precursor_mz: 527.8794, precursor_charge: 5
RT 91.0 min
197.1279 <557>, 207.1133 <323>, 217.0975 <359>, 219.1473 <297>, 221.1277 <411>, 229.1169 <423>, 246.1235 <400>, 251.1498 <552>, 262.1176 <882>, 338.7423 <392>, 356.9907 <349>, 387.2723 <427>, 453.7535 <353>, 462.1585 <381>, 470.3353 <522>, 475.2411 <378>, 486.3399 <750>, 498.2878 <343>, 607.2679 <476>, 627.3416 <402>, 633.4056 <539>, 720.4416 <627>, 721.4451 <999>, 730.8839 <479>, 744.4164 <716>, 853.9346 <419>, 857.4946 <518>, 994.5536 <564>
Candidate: FNIQLDPTFVESHIHLGVLHYR (90%)
Mods: none
Elemental formula: C123H183N33O32
Theoretical neutral mass: 2634.3707 Da
Mass error: -3.8 ppm
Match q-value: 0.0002
Protein: Uncharacterized protein (NITMOv2_3773, A0A0K2GH35)
Location: 340-361
Taxon: Nitrospira moscoviensis
Neutral mass: 2634.361 Da
Order not shown by the fragments: F1-N2, I3-V10, E11-I14, G17-L19, H20-R22
Fragment matches:
197.1279 <557> ?, 207.1133 <323> ?, 217.0975 <359> ?, 219.1473 <297> ?, 221.1277 <411> ?, 229.1169 <423> ?, 246.1235 <400> ?, 251.1498 <552> ?, 262.1176 <882> b2, 338.7423 <392> ?, 356.9907 <349> ?, 387.2723 <427> ?, 453.7535 <353> ?, 462.1585 <381> ?, 470.3353 <522> ?, 475.2411 <378> y3, 486.3399 <750> ?, 498.2878 <343> ?, 607.2679 <476> ?, 627.3416 <402> ?, 633.4056 <539> ?, 720.4416 <627> ?, 721.4451 <999> ?, 730.8839 <479> y12²⁺, 744.4164 <716> y6, 853.9346 <419> ?, 857.4946 <518> y7, 994.5536 <564> y8
Another precursor seems to contribute: C[+57.0215]IQGFPGVSFVLVR (3+), giving 387.2723 y3, 486.3399 y4, 633.4056 y5, 720.4416 y6

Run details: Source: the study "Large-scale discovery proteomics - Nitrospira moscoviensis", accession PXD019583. The sample was taken from Nitrospira moscoviensis. The sample: run type: fraction series; strain: M-1; genome: NZ_CP011801.1; material: cells; medium: NOB mineral salts medium with nitrite; setting: membrane bioreactor, steady state; extract: soluble protein fraction, high pH reversed-phase fractionated; fraction: high pH fraction 8. The protease used was trypsin. Spectrometer: Q Exactive.